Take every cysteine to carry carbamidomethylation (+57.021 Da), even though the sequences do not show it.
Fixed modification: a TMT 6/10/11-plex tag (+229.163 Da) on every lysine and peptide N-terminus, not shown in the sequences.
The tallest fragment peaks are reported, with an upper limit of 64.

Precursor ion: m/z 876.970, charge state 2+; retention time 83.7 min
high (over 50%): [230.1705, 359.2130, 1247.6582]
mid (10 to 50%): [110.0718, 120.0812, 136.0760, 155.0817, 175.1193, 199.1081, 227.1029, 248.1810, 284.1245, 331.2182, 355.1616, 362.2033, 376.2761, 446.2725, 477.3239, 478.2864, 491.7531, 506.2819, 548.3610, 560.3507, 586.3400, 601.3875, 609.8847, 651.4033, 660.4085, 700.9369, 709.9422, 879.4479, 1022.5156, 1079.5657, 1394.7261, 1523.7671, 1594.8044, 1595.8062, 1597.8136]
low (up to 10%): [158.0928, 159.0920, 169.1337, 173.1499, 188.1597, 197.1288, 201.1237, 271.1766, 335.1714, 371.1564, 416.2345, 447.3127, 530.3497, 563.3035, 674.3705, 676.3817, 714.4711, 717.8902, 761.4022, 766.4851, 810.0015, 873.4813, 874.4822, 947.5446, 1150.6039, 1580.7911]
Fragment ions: 120.0812 (imm F), 158.0928 (y1-NH3), 175.1193 (y1), 230.1705 (whole tag), 271.1766 (y2-NH3), 331.2182 (a1), 359.2130 (b1), 478.2864 (a2), 506.2819 (b2), 674.3705 (b4), 761.4022 (b5), 1022.5156 (b7), 1079.5657 (y10), 1150.6039 (y11), 1247.6582 (y12), 1394.7261 (y13)
Likeliest peptide: EFPASFNMAGALLR (prob. 99%)
PTMs: only the fixed ones | Chemical formula: C77[13C]4H126N19[15N]O21S | Calculated monoisotopic mass: 1751.9232 Da | Matched intensity: 41% | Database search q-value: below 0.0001 | Protein: Oxalate decarboxylase (Synpcc7942_2388, Q31KK1) | Protein positions: 257-270 | Precursor neutral mass: 1751.925 Da

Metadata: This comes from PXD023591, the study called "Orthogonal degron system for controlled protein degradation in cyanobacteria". Material from Synechococcus elongatus PCC 7942 = FACHB-805 was analysed. Recorded for this sample: strain: PCC 7942; method: TMT labelling, nanoLC-MS/MS Q Exactive HF-X, HCD DDA; mixed conditions: uninduced, 2 h induced, 4 h induced degron system (3 replicates each). Cleaved with trypsin.